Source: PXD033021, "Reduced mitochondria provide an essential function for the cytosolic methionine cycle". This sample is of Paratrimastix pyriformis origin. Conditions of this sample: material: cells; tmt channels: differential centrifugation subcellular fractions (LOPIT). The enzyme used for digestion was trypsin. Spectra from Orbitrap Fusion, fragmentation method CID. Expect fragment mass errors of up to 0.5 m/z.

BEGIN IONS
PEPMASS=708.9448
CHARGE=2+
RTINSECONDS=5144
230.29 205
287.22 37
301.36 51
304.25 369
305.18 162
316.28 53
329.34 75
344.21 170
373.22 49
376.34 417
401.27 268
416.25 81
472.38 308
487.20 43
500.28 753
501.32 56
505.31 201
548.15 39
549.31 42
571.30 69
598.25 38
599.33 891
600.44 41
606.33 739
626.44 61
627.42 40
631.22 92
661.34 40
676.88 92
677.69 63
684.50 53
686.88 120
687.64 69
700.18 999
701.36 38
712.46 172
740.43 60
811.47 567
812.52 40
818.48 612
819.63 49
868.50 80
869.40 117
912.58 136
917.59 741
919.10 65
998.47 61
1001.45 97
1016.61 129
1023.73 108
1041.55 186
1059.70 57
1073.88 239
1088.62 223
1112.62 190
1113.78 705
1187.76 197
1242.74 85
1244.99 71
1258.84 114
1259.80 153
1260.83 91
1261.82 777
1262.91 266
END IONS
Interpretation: [+229.1629]-NGVVLVTEK[+229.1629]
Confidence: 0.99
Alternatives: nothing close
Modified residues: a TMT 6/10/11-plex tag on the N-terminus and a TMT 6/10/11-plex tag on K9; Theoretical neutral mass: 1415.8754 Da; Precursor mass error: -0.2 ppm; Intensity explained: 58%; Cleavages seen: 8 of 8; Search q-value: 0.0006; Neutral mass: 1415.875 Da; Residues the ladder does not order: none
Fragment ions:
a1 316.28
b1 344.21
a2 373.22
y1 376.34
b2 401.27
a3 472.38
b3 500.28
b3 M+1 501.32
y2 505.31
a4 571.30
b4 599.33
b4 M+1 600.44
y3 606.33
a5 684.50
precursor-H2O++ 700.18
b5 712.46
b6 811.47
b6 M+1 812.52
y5 818.48
y5 M+1 819.63
b7 912.58
y6 917.59
y7 1016.61
b8 1041.55